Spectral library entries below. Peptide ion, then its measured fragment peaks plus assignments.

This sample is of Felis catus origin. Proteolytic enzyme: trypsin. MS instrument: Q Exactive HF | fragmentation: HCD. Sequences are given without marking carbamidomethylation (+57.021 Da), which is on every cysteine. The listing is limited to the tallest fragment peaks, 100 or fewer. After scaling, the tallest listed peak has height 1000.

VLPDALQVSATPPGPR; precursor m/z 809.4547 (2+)
(129.103,95)
(130.086,35)
(136.076,86)
(147.113,97)
(157.097,49)
(171.112,26)
(175.119,37) "y1"
(183.149,55)
(185.092,144)
(185.129,74)
(185.165,237) "a2"
(194.092,27)
(199.180,29)
(204.134,33)
(207.113,57)
(211.145,46)
(212.104,108)
(213.087,370)
(213.160,97) "b2"
(224.103,40)
(230.114,101)
(242.116,55)
(242.150,63)
(256.130,30)
(260.197,143)
(272.170,35) "y2"
(284.124,775) "PDA internal"
(284.197,244)
(291.167,51)
(308.159,27)
(310.213,29) "b3"
(311.139,59)
(313.189,41) "ALQ internal"
(315.204,78)
(316.133,27)
(324.118,27)
(325.188,84)
(326.170,40) "LPD internal"
(331.234,27)
(341.220,42) "LQV internal"
(343.201,54)
(349.209,41)
(351.204,64)
(359.266,40)
(361.186,63)
(369.214,170)
(369.286,27)
(383.194,33) "y8-NH3 2+"
(386.239,32)
(389.184,40)
(390.235,38)
(395.156,44)
(397.209,260) "LPDA internal"
(397.280,38)
(414.236,76)
(426.247,41) "y4"
(463.266,58)
(468.289,40)
(470.795,57)
(489.242,32)
(496.277,101) "b5"
(498.237,40)
(506.275,130) "y5-NH3"
(507.264,43)
(508.242,32)
(523.300,504) "y5"
(525.268,215) "PDALQ internal"
(532.309,27)
(543.387,1000)
(552.246,34)
(562.281,30)
(563.344,41)
(580.320,26)
(596.341,44)
(607.312,30)
(624.343,249) "y6"
(631.382,46)
(649.312,66)
(695.384,165) "y7"
(703.372,35) "y14 2+"
(720.353,97)
(730.452,40)
(738.390,32)
(764.402,29) "y8-H2O"
(782.416,738) "y8"
(833.436,56)
(881.484,530) "y9"
(977.534,107) "b10-NH3"
(991.533,36) "y10-H2O"
(992.516,86) "y10-NH3"
(996.504,61)
(1009.543,488) "y10"
(1122.627,181) "y11"
(1162.611,49)
(1193.662,102) "y12"
(1200.590,33)
(1275.698,27)
(1287.616,33)
(1308.685,70) "y13"
(1405.749,209) "y14"
Estimated confidence: 0.99

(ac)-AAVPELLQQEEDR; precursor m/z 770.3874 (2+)
(120.081,21)
(127.051,48)
(129.066,15)
(130.065,188)
(132.081,82)
(133.061,328)
(136.076,90)
(143.082,31)
(143.118,66)
(145.062,44)
(147.112,23)
(157.097,17) "a2"
(159.077,31)
(159.092,661)
(169.098,15)
(170.060,24)
(173.040,24)
(173.056,456)
(173.129,16)
(175.119,287) "y1"
(181.061,29)
(184.071,21)
(185.092,574) "b2"
(187.087,96)
(190.082,272)
(197.128,22)
(199.071,20)
(199.107,181)
(201.124,17)
(211.144,15)
(212.103,23)
(216.113,63)
(217.081,62)
(227.103,356)
(228.102,18)
(234.145,20)
(240.098,16)
(242.151,46)
(244.109,149)
(245.078,113)
(256.166,193) "a3"
(262.086,70)
(271.105,15)
(273.120,26) "y2-NH3"
(274.119,17)
(284.161,157) "b3"
(290.081,54)
(290.146,65) "y2"
(300.116,15)
(302.098,216)
(303.411,34)
(312.194,19)
(321.177,28)
(331.140,72)
(340.188,301) "PEL internal"
(352.198,72)
(359.135,30)
(360.153,15)
(376.162,58)
(388.162,97)
(391.129,56)
(393.668,15) "y6-H2O 2+"
(403.165,20)
(408.212,52)
(419.189,60) "y3"
(425.276,28)
(433.136,20)
(453.269,49) "PELL internal"
(504.208,26)
(509.259,24)
(520.211,27)
(548.232,69) "y4"
(596.214,16)
(610.300,18)
(628.815,107) "y10 2+"
(634.209,15)
(658.276,17) "y5-H2O"
(676.287,98) "y5"
(697.334,77)
(774.258,17)
(786.332,25) "y6-H2O"
(787.317,57) "y6-NH3"
(804.347,189) "y6"
(805.340,25)
(816.303,19)
(882.420,92)
(883.408,20)
(888.341,20)
(889.348,22)
(917.434,200) "y7"
(969.448,76)
(981.512,17)
(1019.502,18)
(1030.521,182) "y8"
(1031.512,54)
(1082.508,77)
(1159.554,77) "y9"
(1239.581,54) "y10-NH3"
(1256.614,1000) "y10"
(1301.252,16)
Estimated confidence: 0.99

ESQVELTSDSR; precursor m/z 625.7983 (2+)
(101.071,761) "Q immonium"
(102.055,170) "a1"
(105.066,33)
(110.072,36)
(112.087,39) "R-NH3 immonium"
(114.056,14)
(115.087,15)
(116.071,16)
(120.081,15)
(126.055,56)
(129.066,93)
(129.103,95)
(130.050,14)
(130.087,27)
(133.043,18)
(141.103,18)
(143.118,44)
(147.113,62)
(158.092,73) "y1-NH3"
(171.077,141)
(171.113,13)
(175.119,198) "y1"
(181.061,99)
(182.129,56)
(183.113,176)
(186.124,68)
(189.087,79) "a2"
(197.129,34) "LT-H2O internal"
(198.088,98) "SQ-H2O internal"
(199.072,135) "b2-H2O"
(200.140,166) "QV-CO internal"
(201.123,36) "VE-CO internal"
(210.124,32)
(211.108,60) "VE-H2O internal"
(215.115,14)
(215.140,31) "LT internal"
(216.098,167) "SQ internal"
(217.081,18) "b2"
(221.129,44)
(225.099,14)
(228.133,52) "QV internal"
(229.118,81) "VE internal"
(243.134,17) "EL internal"
(245.124,66) "y2-NH3"
(260.198,13)
(261.157,17)
(262.151,1000) "y2"
(270.147,16)
(281.126,29)
(292.092,39)
(297.121,36)
(297.157,13) "SQV-H2O internal"
(299.136,34)
(303.365,14)
(309.120,468)
(315.169,31) "SQV internal"
(326.172,18)
(327.130,622) "b3-H2O"
(335.148,17)
(339.166,34) "QVE-H2O internal"
(340.150,46)
(345.141,165) "b3"
(345.223,74)
(357.178,14) "QVE internal"
(363.167,39)
(367.161,14)
(377.176,53) "y3"
(381.177,77)
(398.203,91)
(409.172,30)
(426.199,105) "b4-H2O"
(433.740,15)
(444.208,30) "b4"
(446.207,35)
(446.713,69)
(447.196,36)
(449.219,37)
(454.190,13)
(464.211,151) "y4"
(508.755,42) "y9-H2O 2+"
(509.248,15) "y9-NH3 2+"
(548.230,17) "y5-NH3"
(565.258,405) "y5"
(569.234,13)
(645.326,13)
(660.328,12) "y6-H2O"
(678.342,456) "y6"
(716.345,35)
(789.378,114) "y7-H2O"
(790.367,34)
(807.385,641) "y7"
(831.374,33)
(888.434,14)
(895.384,15)
(904.329,33)
(905.313,38)
(906.262,14)
(906.454,361) "y8"
(959.421,16)
(1034.505,29) "y9"
Estimated confidence: 0.99